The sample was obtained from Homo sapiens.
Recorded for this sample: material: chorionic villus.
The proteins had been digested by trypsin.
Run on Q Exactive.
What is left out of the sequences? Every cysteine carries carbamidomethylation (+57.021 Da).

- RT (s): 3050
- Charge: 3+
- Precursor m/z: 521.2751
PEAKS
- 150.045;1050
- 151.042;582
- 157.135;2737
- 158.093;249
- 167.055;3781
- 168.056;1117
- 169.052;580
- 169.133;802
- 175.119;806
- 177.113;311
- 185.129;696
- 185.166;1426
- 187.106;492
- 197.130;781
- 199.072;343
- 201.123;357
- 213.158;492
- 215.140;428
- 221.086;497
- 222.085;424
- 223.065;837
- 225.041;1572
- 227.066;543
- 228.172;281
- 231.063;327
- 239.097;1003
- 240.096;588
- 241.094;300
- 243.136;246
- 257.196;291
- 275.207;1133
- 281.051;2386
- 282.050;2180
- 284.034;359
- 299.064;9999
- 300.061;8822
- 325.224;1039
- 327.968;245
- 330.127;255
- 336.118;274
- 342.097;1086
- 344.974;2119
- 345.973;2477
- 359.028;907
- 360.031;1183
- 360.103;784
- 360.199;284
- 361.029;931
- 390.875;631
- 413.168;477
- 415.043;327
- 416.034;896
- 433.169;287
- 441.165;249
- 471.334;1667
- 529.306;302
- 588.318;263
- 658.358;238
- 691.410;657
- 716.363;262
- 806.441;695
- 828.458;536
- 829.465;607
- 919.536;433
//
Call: ALEDDVIDGYPVKK (90%)
Mods: none
Monoisotopic mass: 1560.8035 Da
Precursor error: -0.0 ppm
Share of listed intensity explained: 12%
Cleavages seen: 6 of 13
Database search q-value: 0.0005
Organism: Homo sapiens
Neutral mass: 1560.803 Da
Order taken from the database: A1-L2, E3-V6, G9-Y10, P11-V12
Ion assignments:
  157.135 a2
  185.129 b2
  257.196 y2-H2O
  275.207 y2
  471.334 y4
  691.410 y6
  806.441 y7
  919.536 y8